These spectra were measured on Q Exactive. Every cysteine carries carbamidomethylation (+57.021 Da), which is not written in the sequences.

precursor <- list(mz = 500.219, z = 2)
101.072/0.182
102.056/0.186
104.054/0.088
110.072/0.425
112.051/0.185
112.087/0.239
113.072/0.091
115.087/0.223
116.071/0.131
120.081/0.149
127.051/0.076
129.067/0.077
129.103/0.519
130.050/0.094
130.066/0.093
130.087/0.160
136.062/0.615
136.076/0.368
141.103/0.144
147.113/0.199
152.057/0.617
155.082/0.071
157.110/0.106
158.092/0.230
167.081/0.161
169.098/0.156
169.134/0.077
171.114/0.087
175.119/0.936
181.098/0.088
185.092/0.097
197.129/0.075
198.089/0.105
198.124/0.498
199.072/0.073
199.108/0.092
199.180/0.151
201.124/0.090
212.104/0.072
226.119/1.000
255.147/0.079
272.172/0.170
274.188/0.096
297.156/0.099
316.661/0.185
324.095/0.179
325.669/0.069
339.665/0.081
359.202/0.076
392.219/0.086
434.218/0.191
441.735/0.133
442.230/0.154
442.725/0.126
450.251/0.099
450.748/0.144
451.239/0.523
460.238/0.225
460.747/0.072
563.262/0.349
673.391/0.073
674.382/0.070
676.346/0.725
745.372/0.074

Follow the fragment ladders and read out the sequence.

Precursor: m/z 500.219; charge: 2+; neutral mass: 998.423 Da.

y series, C-terminal end first, starting from the mass of water plus a proton (19.018):
y1 175.119: +156.101 = R
y2 274.188: +99.069 = V
y3 434.218: +160.030 = C(+57.02)
y4 563.262: +129.044 = E
y5 676.346: +113.084 = L/I
Spacing between the final y ion and MH+: 323.08 = a mass that would fit C(+57.02) + Y

Partial sequence: <gap 323.08>LECVR. Leu and Ile weigh the same, so both are written L.

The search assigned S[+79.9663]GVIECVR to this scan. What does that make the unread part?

S[+79.9663]GV weighs 323.088, for the gap of 323.08.
Whole peptide: calculated 998.426 Da, measured 998.423.

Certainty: 99%
What each peak is: 102.06 = imm E | 112.09 = imm R-17 | 127.05 = b2-98 | 157.11 = y1-18 | 158.09 = y1-17 | 175.12 = y1 | 226.12 = b3-98 | 274.19 = y2 | 324.10 = b3 | 434.22 = y3 | 563.26 = y4 | 676.35 = y5